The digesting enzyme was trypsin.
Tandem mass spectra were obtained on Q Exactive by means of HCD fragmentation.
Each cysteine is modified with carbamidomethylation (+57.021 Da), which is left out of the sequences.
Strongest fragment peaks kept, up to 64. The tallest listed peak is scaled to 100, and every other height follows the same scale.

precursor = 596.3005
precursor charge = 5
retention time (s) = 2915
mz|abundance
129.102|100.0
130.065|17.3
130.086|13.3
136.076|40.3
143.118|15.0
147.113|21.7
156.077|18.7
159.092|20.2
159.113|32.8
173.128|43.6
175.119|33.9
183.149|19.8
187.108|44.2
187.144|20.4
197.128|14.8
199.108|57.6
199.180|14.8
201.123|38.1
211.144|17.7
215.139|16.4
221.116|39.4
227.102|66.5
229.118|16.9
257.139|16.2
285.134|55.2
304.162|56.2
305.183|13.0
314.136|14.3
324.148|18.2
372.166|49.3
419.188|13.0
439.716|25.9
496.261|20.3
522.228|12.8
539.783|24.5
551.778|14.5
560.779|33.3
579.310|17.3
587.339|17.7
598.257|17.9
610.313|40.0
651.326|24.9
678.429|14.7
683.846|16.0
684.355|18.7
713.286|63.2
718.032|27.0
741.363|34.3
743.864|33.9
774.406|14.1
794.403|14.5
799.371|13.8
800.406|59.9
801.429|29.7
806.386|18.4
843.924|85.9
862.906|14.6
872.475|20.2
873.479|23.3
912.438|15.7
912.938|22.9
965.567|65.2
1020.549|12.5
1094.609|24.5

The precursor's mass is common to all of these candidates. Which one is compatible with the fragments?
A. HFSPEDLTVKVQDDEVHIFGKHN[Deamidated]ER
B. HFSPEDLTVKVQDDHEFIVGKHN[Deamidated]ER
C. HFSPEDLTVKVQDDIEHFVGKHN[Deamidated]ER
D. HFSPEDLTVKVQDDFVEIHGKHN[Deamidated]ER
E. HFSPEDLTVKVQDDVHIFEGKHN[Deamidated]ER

D, peptide HFSPEDLTVKVQDDFVEIHGKHN[Deamidated]ER. The number of matched b and y ions is 15 for A, 15 for B, 15 for C, 18 for D and 15 for E.

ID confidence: firm
Interpreted peaks:
| m/z | ion |
|---|---|
| 175.119 | y1 |
| 257.139 | a2 |
| 285.134 | b2 |
| 304.162 | y2 |
| 314.136 | internal-SPE |
| 372.166 | b3 |
| 419.188 | y3 |
| 439.716 | y7++ |
| 496.261 | y8++ |
| 551.778 | y9-H2O++ |
| 560.779 | y9++ |
| 598.257 | b5 |
| 610.313 | y10++ |
| 651.326 | y16+++ |
| 683.846 | y11++ |
| 713.286 | b6 |
| 718.032 | y18+++ |
| 741.363 | y6 |
| 806.386 | b14++ |
| 862.906 | y14++ |
| 912.438 | y15++ |
| 912.938 | y15++ isotope |